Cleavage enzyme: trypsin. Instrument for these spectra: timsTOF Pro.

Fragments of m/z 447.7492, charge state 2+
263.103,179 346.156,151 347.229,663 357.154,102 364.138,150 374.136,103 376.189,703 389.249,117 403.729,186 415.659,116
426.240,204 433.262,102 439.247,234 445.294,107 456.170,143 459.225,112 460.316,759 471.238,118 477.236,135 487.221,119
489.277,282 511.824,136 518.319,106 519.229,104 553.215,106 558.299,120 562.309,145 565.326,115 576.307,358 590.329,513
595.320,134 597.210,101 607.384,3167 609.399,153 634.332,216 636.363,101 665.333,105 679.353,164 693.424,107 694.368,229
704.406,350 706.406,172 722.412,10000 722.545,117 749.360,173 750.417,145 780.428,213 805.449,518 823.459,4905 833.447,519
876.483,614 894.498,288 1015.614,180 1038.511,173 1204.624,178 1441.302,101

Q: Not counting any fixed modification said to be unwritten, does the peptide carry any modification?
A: No reportable modification.

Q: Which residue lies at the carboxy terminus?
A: K = lysine.

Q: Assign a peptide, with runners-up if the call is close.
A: {"ATDFLLSK": "99%"}

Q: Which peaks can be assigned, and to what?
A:
- 263.10: DF internal
- 347.23: y3
- 376.19: DFL internal
- 460.32: y4
- 477.24: TDFL internal
- 607.38: y5
- 704.41: y6-H2O
- 722.41: y6
- 805.45: y7-H2O
- 823.46: y7
- 894.50: precursor